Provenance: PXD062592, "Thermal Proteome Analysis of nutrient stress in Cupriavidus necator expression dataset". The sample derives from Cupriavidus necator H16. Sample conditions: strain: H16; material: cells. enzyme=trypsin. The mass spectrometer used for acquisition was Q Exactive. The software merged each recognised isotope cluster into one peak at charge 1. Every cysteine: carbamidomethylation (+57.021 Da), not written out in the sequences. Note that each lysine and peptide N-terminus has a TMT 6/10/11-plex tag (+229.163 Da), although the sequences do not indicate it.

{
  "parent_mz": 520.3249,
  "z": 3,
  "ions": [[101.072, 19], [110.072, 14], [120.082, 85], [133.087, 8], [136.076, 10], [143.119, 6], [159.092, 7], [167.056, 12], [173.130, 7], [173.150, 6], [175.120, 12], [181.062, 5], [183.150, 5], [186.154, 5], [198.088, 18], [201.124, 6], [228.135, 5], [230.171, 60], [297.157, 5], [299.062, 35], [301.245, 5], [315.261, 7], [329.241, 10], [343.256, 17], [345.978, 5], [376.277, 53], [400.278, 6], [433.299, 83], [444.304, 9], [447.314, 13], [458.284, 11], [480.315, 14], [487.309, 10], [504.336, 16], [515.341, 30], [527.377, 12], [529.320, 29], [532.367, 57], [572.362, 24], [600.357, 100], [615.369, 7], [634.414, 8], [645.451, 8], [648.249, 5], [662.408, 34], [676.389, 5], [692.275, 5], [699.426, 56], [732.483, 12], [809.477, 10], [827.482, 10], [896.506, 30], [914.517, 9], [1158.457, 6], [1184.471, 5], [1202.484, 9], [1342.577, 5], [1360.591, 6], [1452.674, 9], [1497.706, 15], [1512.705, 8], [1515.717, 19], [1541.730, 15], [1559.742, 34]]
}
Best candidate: VEAAVQSLVGK - 0.99
Modifications: only the fixed ones | Molecular formula: C64[13C]8H125N15[15N]2O20 | Share of listed intensity explained: 55% | Bond coverage: 10 of 10 | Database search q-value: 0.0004 | Measured neutral mass: 1557.953 Da
Marked peaks: imm Q = 101.07, internal-SL-CO = 173.13, internal-SL = 201.12, internal-VQ = 228.14, whole tag = 230.17, a1 = 301.25, b1 = 329.24, y1 = 376.28, y2 = 433.30, b2 = 458.28, y7^2 = 480.32, y3-NH3 = 515.34, b3 = 529.32, y3 = 532.37, a4 = 572.36, b4 = 600.36, y4 = 645.45, b5 = 699.43, y5 = 732.48, b6-H2O = 809.48, b6 = 827.48, b7-H2O = 896.51, b7 = 914.52